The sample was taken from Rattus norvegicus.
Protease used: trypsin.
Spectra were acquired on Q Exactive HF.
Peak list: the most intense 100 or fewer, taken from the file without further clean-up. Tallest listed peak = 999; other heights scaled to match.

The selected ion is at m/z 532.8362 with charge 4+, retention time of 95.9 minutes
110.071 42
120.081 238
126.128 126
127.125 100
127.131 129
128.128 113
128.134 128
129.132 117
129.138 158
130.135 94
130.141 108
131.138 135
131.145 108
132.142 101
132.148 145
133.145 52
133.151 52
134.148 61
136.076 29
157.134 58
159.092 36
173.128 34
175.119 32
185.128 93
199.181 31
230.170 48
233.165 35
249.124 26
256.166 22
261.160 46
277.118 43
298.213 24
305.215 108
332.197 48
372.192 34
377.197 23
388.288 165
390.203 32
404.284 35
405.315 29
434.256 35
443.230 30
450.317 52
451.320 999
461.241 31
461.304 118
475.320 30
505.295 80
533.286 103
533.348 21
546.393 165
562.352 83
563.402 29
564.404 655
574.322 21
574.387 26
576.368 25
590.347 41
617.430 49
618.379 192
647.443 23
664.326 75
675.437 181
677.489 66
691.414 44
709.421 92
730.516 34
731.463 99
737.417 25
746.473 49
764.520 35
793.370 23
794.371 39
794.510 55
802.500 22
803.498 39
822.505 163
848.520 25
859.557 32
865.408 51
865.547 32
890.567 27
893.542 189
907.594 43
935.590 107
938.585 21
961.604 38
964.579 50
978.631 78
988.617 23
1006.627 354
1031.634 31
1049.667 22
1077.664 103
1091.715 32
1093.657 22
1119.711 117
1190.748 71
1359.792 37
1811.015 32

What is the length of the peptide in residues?
14 amino acid residues.

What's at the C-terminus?
Lysine, written K.

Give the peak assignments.
120.08 F immonium, 126.13 reporter, 127.13 reporter, 127.13 reporter, 128.13 reporter, 128.13 reporter, 129.13 reporter, 129.14 reporter, 130.14 reporter, 130.14 reporter, 131.14 reporter, 131.15 reporter, 132.14 reporter, 132.15 reporter, 133.15 reporter, 133.15 reporter, 134.15 reporter, 157.13 internal-LA-CO, 185.13 internal-LA, 233.17 internal-FL-CO, 249.12 internal-EF-CO, 256.17 internal-ALA, 261.16 internal-FL, 277.12 internal-EF, 298.21 internal-LAL, 305.22 intact tag, 332.20 internal-FLA, 372.19 internal-EFL-H2O, 390.20 internal-EFL, 451.32 y1, 461.24 internal-EFLA, 546.39 b2, 562.35 internal-K[TMTpro]E, 564.40 y2, 647.44 a3, 675.44 b3, 677.49 y3, 691.41 internal-K[TMTpro]EF-H2O, 709.42 internal-K[TMTpro]EF, 764.52 y4, 794.51 a4, 822.51 b4, 907.59 a5, 935.59 b5, 938.59 y6, 978.63 a6, 988.62 b6-H2O, 1006.63 b6, 1091.72 a7, 1119.71 b7, 1190.75 b8

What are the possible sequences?
LK[TMTpro]EFLALASSSLLK[TMTpro] (prob. 99%)

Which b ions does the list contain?
b2, b3, b4, b5, b6, b7 and b8.

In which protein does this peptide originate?
Nck-associated protein 1 (Nckap1, P55161), residues 1055 to 1068.

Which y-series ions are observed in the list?
y1, y2, y3, y4 and y6.

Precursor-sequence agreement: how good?
The theoretical m/z is 532.8364, which gives an error of -0.3 ppm.